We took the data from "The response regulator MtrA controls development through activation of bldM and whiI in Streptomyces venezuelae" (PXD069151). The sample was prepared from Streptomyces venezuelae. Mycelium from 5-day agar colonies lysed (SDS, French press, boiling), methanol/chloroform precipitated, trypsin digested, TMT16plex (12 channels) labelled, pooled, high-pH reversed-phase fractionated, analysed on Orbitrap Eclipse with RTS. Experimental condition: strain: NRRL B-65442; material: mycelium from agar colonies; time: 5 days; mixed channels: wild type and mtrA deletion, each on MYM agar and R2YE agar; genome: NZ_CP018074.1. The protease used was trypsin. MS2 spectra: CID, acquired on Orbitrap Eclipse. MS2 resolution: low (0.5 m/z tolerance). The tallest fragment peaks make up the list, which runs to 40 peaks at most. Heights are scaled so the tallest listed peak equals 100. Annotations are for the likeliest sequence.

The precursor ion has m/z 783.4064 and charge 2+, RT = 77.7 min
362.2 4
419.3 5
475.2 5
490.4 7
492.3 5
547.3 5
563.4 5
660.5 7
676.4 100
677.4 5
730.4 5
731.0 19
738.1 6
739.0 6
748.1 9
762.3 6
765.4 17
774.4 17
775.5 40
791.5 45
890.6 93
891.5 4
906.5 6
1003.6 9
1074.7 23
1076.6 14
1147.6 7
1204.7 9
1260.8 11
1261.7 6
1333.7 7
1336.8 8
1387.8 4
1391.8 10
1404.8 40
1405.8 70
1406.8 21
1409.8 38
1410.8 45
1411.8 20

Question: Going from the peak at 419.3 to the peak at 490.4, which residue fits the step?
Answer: Taking the difference yields 71.1, in agreement with alanine (A), residue mass 71.0.

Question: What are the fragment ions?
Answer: 676.4 y5 | 890.6 b7 | 791.5 y6 | 775.5 b6 | 1074.7 b9 | 1076.6 y9 | 1260.8 b10 | 1391.8 b11 | 1003.6 b8 | 1204.7 y11 | 660.5 b5 | 1147.6 y10 | 490.4 b3 | 906.5 y7 | 1261.7 b10 13C | 475.2 y3-NH3 | 563.4 y4 | 492.3 y3 | 419.3 b2 | 677.4 y5 13C | 547.3 b4 | 891.5 b7 13C | 362.2 b1

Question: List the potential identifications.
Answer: {"[+304.2071]-GGAGIDDLAWMR": "almost certain"}

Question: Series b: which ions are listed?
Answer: b1, b2, b3, b4, b5, b6, b7, b8, b9, b10 and b11.